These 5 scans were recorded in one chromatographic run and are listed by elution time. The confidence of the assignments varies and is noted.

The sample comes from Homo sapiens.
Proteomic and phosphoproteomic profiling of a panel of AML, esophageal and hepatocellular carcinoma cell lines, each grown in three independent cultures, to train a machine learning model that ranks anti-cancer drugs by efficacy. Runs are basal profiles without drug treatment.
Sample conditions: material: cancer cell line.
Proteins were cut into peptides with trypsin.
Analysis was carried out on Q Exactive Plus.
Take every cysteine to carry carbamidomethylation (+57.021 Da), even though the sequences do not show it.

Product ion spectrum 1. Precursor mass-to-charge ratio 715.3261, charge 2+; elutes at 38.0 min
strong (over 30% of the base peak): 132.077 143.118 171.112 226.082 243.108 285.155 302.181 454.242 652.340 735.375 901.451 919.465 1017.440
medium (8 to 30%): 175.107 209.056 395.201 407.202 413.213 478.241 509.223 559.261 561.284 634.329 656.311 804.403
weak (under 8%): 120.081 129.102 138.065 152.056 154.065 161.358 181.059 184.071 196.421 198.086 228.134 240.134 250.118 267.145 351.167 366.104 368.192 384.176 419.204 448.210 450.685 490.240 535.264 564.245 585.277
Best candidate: GLNQPST[Phospho]PTHAAGV (highly likely)
Modifications: phosphorylation on T7
Chemical formula: C57H93N18O23P
Precursor mass error: -1.5 ppm
Measured neutral mass: 1428.638 Da
Ions assigned: 175.11 y2 | 454.24 y5 | 652.34 y7 | 1017.44 y10 | 509.22 y10++ | 171.11 b2 | 285.16 b3 | 413.21 b4 | 228.13 y3-H2O | 634.33 y7-H2O | 735.38 y8-H3PO4 | 368.19 y8-H3PO4++ | 919.47 y10-H3PO4 | 564.25 y11-H2O++ | 267.15 b3-H2O | 395.20 b4-H2O | 143.12 a2 | 243.11 int. NQ | 366.10 int. PST[Phospho] | 407.20 int. PTHA | 478.24 int. PTHAA | 535.26 int. PTHAAG

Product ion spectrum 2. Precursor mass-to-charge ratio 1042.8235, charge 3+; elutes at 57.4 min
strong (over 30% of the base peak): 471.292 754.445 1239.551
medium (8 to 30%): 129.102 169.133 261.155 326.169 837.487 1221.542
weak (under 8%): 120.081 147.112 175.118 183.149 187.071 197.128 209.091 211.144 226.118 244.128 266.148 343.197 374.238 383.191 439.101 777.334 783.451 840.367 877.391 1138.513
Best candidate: KVEFDEEFSGAPVEGAGEEALT[Phospho]PSVPINK (highly likely)
Modifications: phosphorylation on T22
Chemical formula: C135H209N32O51P
Precursor mass error: +0.1 ppm
Measured neutral mass: 3125.449 Da
Ions assigned: 147.11 y1 | 261.16 y2 | 374.24 y3 | 471.29 y4 | 754.45 y7 | 877.39 b7 | 1239.55 b11 | 129.10 y1-H2O | 244.13 y2-NH3 | 837.49 y8-H3PO4 | 211.14 b2-NH3 | 1221.54 b11-H2O | 169.13 int. PV-CO | 187.07 int. EG | 197.13 int. PV | 226.12 int. GAP | 326.17 int. PVE | 383.19 int. PVEG | 120.08 imm F

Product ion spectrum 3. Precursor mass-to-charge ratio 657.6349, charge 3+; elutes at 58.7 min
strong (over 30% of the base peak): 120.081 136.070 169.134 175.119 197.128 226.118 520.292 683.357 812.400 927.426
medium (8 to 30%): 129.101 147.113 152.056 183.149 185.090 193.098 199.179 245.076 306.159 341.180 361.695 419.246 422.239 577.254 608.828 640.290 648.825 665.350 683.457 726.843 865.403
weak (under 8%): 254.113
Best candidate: PVPQPSS[Phospho]ASLDEYTLMR (less likely) or PVPQPS[Phospho]SASLDEYTLMR (less likely) or PVPQPSSAS[Phospho]LDEYTLMR (less likely)
Localization is not certain.
Measured neutral mass: 1969.883 Da
Ions assigned for the first candidate: 175.12 y1 | 306.16 y2 | 419.25 y3 | 520.29 y4 | 683.36 y5 | 812.40 y6 | 927.43 y7 | 197.13 b2 | 422.24 b4 | 665.35 y5-H2O | 169.13 a2 | 185.09 int. PS | 226.12 int. PQ | 245.08 int. DE

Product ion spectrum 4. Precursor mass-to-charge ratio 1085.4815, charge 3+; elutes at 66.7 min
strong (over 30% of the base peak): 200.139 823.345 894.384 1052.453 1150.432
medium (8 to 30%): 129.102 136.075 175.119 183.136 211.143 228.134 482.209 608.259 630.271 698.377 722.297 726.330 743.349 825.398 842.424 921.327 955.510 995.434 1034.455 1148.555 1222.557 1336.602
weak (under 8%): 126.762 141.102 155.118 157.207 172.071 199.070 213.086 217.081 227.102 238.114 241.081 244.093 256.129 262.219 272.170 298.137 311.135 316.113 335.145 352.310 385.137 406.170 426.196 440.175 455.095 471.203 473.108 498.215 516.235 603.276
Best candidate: NLSEDALVLSSEEGAAAYNGIGTATNGS[Phospho]FCR (almost certain)
Modifications: phosphorylation on S28
Chemical formula: C132H209N38O54PS
Precursor mass error: -0.2 ppm
Measured neutral mass: 3253.423 Da
Ions assigned: 175.12 y1 | 335.15 y2 | 921.33 y7 | 1150.43 y10 | 228.13 b2 | 630.27 b6 | 743.35 b7 | 842.42 b8 | 955.51 b9 | 608.26 y5-H3PO4 | 722.30 y6-H3PO4 | 823.35 y7-H3PO4 | 894.38 y8-H3PO4 | 995.43 y9-H3PO4 | 1052.45 y10-H3PO4 | 1222.56 y12-H3PO4 | 1336.60 y13-H3PO4 | 298.14 b3-NH3 | 426.20 b4-H2O | 726.33 b7-NH3 | 825.40 b8-NH3 | 200.14 a2 | 172.07 int. NG | 199.07 int. SE-H2O | 217.08 int. SE | 316.11 int. EDA | 406.17 int. AYNG | 136.08 imm Y

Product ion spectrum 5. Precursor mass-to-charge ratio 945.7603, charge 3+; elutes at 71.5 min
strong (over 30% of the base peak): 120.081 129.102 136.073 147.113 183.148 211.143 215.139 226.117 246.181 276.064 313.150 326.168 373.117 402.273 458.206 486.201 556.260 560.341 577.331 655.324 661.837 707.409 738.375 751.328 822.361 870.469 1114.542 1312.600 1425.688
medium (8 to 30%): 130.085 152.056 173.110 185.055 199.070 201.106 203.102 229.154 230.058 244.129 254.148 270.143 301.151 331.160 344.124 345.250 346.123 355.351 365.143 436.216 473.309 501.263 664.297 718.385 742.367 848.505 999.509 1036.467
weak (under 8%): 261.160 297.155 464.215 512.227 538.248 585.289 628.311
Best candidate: CDPIPLDTEVTALS[Phospho]EDEYFSAGVVK (more likely than not) or CDPIPLDT[Phospho]EVTALSEDEYFSAGVVK (less likely) or CDPIPLDTEVT[Phospho]ALSEDEYFSAGVVK (less likely)
Localization is not certain.
Measured neutral mass: 2834.259 Da
Ions assigned for the first candidate: 147.11 y1 | 246.18 y2 | 345.25 y3 | 402.27 y4 | 473.31 y5 | 560.34 y6 | 707.41 y7 | 870.47 y8 | 999.51 y9 | 1114.54 y10 | 276.06 b2 | 373.12 b3 | 486.20 b4 | 1312.60 b12 | 1425.69 b13 | 129.10 y1-H2O | 130.09 y1-NH3 | 229.15 y2-NH3 | 458.21 a4 | 183.15 int. PI-CO | 211.14 int. PI | 326.17 int. DPI | 346.12 int. DTE | 556.26 int. PLDTE | 655.32 int. PLDTEV | 120.08 imm F | 136.07 imm Y